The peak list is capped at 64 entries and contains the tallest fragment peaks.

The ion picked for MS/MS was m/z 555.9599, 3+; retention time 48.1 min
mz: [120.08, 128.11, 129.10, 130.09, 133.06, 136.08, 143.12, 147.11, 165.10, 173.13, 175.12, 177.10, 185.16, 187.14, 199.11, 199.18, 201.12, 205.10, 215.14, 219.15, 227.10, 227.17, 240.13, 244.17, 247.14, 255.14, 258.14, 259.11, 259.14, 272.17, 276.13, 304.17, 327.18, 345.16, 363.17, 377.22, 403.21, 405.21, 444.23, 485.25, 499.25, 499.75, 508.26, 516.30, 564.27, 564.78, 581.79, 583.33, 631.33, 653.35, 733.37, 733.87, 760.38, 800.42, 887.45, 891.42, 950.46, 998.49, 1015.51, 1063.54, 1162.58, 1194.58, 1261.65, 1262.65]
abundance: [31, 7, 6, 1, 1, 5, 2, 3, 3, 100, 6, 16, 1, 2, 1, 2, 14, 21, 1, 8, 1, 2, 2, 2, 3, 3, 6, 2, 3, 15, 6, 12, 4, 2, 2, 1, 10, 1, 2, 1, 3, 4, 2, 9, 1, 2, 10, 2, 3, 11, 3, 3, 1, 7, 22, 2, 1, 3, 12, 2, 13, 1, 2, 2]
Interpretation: SIGFVFQSFHLMPR
Confidence: 0.99
Runners-up: none
Chemical formula: C79H116N20O18S; Cleavages seen: 12 of 13; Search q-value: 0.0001; Source protein: ABC transporter ATP-binding protein YknY (yknY_1, C7G6N2); Position in protein: 85-98; Taxon: Roseburia intestinalis; Observed mass: 1664.858 Da
Annotation: {"175.12": "y1 +R", "272.17": "y2 +P", "403.21": "y3 +M", "516.30": "y4 +L", "653.35": "y5 +H", "327.18": "y5++", "800.42": "y6 +F", "887.45": "y7 +S", "444.23": "y7++", "1015.51": "y8 +Q", "508.26": "y8++", "1162.58": "y9 +F", "581.79": "y9++", "1261.65": "y10 +V", "631.33": "y10++", "733.37": "y12++ +GF", "201.12": "b2 +SI", "258.14": "b3 +G", "405.21": "b4 +F", "255.14": "y2-NH3", "998.49": "y8-NH3", "499.25": "y8-H2O++", "499.75": "y8-NH3++", "240.13": "b3-H2O", "173.13": "a2", "377.22": "a4", "177.10": "internal-GF-CO", "205.10": "internal-GF", "219.15": "internal-FV-CO", "247.14": "internal-FV", "276.13": "internal-FQ", "304.17": "internal-GFV", "345.16": "internal-FQS-H2O", "363.17": "internal-FQS", "485.25": "internal-SFHL", "120.08": "Imm-F", "733.87": "y12++ isotope", "1262.65": "y10 isotope"}

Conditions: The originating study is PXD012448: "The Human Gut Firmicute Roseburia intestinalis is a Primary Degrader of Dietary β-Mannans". Sample species: Roseburia intestinalis L1-82. Mid-exponential cultures; bead-beating lysis, TCA precipitation, SDS-PAGE cut into five slices, in-gel tryptic digestion, C18 ZipTip desalting; nanoLC-MS/MS on Q Exactive; MaxQuant label-free quantification. The sample: strain: L1-82; genome: PRJNA30005; medium: YCFA with 0.5% glucose; time: mid-exponential phase. The peptides come from proteins digested with trypsin. MS/MS on Q Exactive, fragmentation by HCD.